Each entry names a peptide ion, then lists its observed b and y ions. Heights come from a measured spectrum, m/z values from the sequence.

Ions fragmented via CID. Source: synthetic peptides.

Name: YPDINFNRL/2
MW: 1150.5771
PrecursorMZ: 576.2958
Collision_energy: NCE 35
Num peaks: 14
261.123 6 b2
288.203 2 y2
376.150 15 b3
402.246 10 y3
489.234 10 b4
494.764 100 y8²⁺
510.749 23 b8²⁺
549.314 19 y4
603.277 3 b5
663.357 54 y5
776.441 19 y6
891.468 35 y7
988.521 9 y8
1020.490 1 b8

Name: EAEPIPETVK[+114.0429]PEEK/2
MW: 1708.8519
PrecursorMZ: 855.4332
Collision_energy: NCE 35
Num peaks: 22
276.155 3 y2
330.130 3 b3
427.182 2 b4
502.251 29 y4
540.266 19 b5
585.804 57 y9²⁺
642.346 1 y10²⁺
690.872 35 y11²⁺
744.389 14 y5
755.393 9 y12²⁺
766.362 3 b7
790.912 1 y13²⁺
843.457 3 y6
944.505 7 y7
966.478 5 b9
1073.547 2 y8
1170.600 100 y9
1208.616 14 b10
1283.684 1 y10
1380.737 9 y11
1434.711 2 b12
1563.754 1 b13

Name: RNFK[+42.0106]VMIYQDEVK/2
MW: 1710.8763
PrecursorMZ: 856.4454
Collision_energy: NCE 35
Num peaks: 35
246.181 4 y2
271.151 2 b2
375.224 7 y3
391.190 1 y6²⁺
409.721 2 b6²⁺
418.220 3 b3
466.263 2 b7²⁺
490.251 9 y4
513.252 2 y8²⁺
547.794 2 b8²⁺
562.786 2 y9²⁺
588.325 11 b4
611.824 3 b9²⁺
618.309 8 y5
647.839 1 y10²⁺
669.337 7 b10²⁺
687.394 36 b5
721.373 16 y11²⁺
733.858 6 b11²⁺
778.395 3 y12²⁺
781.373 42 y6
783.393 3 b12²⁺
818.434 38 b6
894.457 13 y7
931.518 100 b7
1025.497 17 y8
1094.582 39 b8
1124.566 7 y9
1222.640 30 b9
1294.671 2 y10
1337.667 44 b10
1441.740 2 y11
1466.710 56 b11
1555.782 4 y12
1565.778 34 b12